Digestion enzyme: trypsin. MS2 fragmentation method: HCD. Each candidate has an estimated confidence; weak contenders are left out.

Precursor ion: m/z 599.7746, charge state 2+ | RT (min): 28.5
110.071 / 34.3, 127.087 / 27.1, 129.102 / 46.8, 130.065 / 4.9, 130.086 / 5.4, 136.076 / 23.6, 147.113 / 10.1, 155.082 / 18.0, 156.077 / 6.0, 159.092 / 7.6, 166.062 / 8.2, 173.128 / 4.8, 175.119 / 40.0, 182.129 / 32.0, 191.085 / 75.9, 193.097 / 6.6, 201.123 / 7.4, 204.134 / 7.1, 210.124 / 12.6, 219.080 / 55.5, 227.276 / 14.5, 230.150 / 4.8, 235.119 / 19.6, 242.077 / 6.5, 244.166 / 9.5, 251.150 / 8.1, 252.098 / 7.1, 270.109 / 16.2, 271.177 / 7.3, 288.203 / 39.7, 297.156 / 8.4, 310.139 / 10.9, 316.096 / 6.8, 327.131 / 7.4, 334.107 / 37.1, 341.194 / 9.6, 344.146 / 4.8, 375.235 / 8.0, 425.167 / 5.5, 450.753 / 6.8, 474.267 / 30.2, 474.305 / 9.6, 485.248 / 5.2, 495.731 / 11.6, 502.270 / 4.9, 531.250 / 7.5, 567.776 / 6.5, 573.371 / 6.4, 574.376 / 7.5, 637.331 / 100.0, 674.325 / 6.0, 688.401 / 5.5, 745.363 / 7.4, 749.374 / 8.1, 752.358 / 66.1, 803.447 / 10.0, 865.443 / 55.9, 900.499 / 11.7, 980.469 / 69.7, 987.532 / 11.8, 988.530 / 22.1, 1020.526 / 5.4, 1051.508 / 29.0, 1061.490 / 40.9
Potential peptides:
1. M(ox)ADLDYGELR | 99%
PTMs: oxidation on M1
Chemical formula: C50H79N13O19S
Observed mass: 1197.535 Da
Cleavage: one end was not made by the enzyme
What each peak is: y1 at 175.119; y2 at 288.203; y4 at 474.267; y5 at 637.331; y6 at 752.358; y7 at 865.443; y8 at 980.469; y9 at 1051.508; b2 at 219.080; b3 at 334.107; y2-NH3 at 271.177; b2-CH4SO at 155.082; b3-CH4SO at 270.109; b3-H2O at 316.096; a2 at 191.085; parent-CH4SO++ at 567.776; int DLD at 344.146; imm. Y at 136.076